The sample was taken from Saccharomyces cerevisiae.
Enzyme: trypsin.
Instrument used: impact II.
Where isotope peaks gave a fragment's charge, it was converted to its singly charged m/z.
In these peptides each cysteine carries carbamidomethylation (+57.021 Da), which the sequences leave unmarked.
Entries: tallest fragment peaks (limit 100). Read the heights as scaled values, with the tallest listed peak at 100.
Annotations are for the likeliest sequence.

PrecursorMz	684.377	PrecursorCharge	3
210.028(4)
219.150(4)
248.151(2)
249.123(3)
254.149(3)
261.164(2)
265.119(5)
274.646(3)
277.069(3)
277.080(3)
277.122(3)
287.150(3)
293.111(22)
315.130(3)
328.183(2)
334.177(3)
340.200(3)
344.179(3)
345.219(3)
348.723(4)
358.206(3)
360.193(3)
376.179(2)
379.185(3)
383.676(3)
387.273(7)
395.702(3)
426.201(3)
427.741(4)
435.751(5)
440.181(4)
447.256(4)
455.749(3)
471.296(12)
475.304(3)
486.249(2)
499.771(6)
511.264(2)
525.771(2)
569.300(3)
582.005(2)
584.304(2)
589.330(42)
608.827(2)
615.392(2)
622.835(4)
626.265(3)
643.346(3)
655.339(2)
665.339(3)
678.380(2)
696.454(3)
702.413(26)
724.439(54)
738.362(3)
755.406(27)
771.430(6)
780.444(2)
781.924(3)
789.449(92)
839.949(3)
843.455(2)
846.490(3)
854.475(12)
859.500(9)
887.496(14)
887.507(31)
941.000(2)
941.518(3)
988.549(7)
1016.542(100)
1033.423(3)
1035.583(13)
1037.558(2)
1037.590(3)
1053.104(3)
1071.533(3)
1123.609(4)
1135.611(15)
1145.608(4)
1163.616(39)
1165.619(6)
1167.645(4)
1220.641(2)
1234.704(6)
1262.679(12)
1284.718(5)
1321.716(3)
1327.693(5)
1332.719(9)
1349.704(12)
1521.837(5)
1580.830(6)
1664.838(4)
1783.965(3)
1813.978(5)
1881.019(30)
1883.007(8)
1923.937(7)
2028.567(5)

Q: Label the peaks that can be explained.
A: 387.273 (y3) | 589.330 (y5) | 702.413 (y6) | 789.449 (y7) | 1035.583 (y9) | 1327.693 (y11) | 1580.830 (y14) | 358.206 (b4) | 471.296 (b5) | 724.439 (b8) | 887.496 (b9) | 1016.542 (b10) | 1163.616 (b11) | 1262.679 (b12) | 1349.704 (b13) | 1664.838 (b16) | 771.430 (y7-H2O) | 435.751 (y8-H2O++) | 655.339 (y11-H2O++) | 781.924 (y14-H2O++) | 340.200 (b4-H2O) | 499.771 (b10-H2O++) | 1145.608 (b11-H2O) | 622.835 (b12-H2O++) | 859.500 (a9) | 988.549 (a10) | 1135.611 (a11) | 1321.716 (a13) | 678.380 (precursor-H2O+++) | 254.149 (internal-PGV) | 265.119 (internal-YE-CO) | 293.111 (internal-YE) | 334.177 (internal-FVS) | 440.181 (internal-YEF)

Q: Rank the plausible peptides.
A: AGTKLPGVYEFVSLDSLVR [99%]

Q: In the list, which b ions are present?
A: b4, b5, b8, b9, b10, b11, b12, b13 and b16.